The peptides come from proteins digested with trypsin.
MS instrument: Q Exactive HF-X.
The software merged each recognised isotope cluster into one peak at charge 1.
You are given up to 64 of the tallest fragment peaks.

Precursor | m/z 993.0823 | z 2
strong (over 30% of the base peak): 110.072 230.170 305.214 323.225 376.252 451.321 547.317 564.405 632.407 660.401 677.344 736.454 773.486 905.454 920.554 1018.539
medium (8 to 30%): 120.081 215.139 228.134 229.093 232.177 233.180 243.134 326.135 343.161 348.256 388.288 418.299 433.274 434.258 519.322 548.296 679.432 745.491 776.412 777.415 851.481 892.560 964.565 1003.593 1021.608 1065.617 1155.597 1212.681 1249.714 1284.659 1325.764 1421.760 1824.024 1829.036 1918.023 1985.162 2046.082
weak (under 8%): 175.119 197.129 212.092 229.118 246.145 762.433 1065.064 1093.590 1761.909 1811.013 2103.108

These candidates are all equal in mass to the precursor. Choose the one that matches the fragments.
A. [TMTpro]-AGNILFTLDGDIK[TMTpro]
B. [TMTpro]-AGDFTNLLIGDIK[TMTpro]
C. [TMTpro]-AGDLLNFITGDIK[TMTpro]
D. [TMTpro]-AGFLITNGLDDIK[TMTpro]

The answer is A, [TMTpro]-AGNILFTLDGDIK[TMTpro]. Matching the b and y ions to the spectrum gives 18 for A, 9 for B, 9 for C and 8 for D.

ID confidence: 0.99
Labelled peaks: 120.081 immonium F, 197.129 internal TL-H2O, 215.139 internal TL, 228.134 internal NI, 229.118 internal LD, 305.214 tag ion, 348.256 a1, 376.252 b1, 433.274 b2, 451.321 y1, 519.322 a3, 547.317 b3, 564.405 y2, 632.407 a4, 660.401 b4, 679.432 y3, 736.454 y4, 745.491 a5, 773.486 b5, 851.481 y5, 892.560 a6, 920.554 b6, 964.565 y6, 1003.593 b7-H2O, 1021.608 b7, 1065.617 y7, 1212.681 y8, 1249.714 b9, 1325.764 y9, 1421.760 b11, 1985.162 precursor